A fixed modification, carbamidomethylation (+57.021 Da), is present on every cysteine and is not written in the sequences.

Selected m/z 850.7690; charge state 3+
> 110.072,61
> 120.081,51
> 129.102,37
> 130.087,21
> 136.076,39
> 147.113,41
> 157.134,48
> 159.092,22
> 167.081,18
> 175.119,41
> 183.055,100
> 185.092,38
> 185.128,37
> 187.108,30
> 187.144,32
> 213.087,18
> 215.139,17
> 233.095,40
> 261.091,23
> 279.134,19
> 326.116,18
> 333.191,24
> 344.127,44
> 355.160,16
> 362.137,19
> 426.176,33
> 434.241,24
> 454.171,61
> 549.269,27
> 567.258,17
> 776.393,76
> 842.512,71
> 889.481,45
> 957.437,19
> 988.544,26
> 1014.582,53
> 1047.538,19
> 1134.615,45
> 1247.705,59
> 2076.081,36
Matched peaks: 776.39 y7 | 889.48 y8 | 344.13 b3-H2O | 147.11 y1 | 233.10 a2 | 136.08 Y immonium | 129.10 y1-H2O | 2076.08 y19 | 549.27 y4 | 988.54 y9 | 333.19 y2 | 434.24 y3 | 261.09 b2 | 159.09 W immonium | 130.09 y1-NH3 | 362.14 b3
ID: EMTIYERPPSGSTIVLGAVDTWK
Conf.: 90%
Alternatives: none found
Mods: none
Elemental formula: C114H180N28O36S
Monoisotopic mass: 2549.2836 Da
Error: +0.6 ppm
Bond coverage: 10 of 22
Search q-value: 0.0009

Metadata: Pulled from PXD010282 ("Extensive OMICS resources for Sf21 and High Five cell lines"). Species in the dataset: Spodoptera frugiperda and Trichoplusia ni. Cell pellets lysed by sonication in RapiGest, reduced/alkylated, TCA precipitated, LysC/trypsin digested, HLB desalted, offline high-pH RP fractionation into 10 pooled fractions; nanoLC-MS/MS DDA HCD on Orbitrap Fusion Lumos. Experimental condition: strain: Sf21; material: cells; extract: tryptic peptides, high pH reversed-phase prefractionated; method: MaxQuant Andromeda peak list, HCD FTMS. The proteins underwent trypsin digestion. Charge deconvolution was applied to those fragments whose charge was readable.